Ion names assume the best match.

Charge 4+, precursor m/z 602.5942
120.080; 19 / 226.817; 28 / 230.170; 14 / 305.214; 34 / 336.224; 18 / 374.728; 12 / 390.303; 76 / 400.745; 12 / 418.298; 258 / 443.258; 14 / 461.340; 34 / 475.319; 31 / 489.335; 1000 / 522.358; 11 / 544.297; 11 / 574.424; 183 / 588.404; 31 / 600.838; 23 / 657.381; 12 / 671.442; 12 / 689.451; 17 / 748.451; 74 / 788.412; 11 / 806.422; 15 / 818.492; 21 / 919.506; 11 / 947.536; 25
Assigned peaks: Imm-F 120.080 | tag ion 305.214 | y4++ 374.728 | a1 390.303 | b1 418.298 | y5++ 443.258 | b2 475.319 | y2 522.358 | y7++ 544.297 | b3 588.404 | y8++ 600.838 | y9++ 657.381 | b4-H2O 671.442 | b4 689.451 | y4 748.451 | b5 818.492 | b6 947.536
Match: [TMTpro]-LGLTEEFILAMHPEAK[TMTpro] [firm]
Chemical formula: C98[13C]14H181N21[15N]4O30S; Calculated mass: 2406.3478 Da; Error: -0.0 ppm; Intensity explained: 34%; Backbone bonds with an ion: 12 of 15; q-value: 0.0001; Protein's organism: Bdellovibrio bacteriovorus; Order not shown by the fragments: A10-M11, P13-E14, A15-K16

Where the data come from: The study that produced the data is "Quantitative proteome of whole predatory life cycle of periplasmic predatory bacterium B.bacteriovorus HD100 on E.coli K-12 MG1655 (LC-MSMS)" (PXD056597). Species of origin: Bdellovibrio bacteriovorus HD100. Conditions of this sample: strain: HD100 and K-12 MG1655; material: cell pellet; genotype: wild type; medium: Ca/HEPES buffer. The digest was prepared with trypsin. Acquired on Orbitrap Fusion Lumos.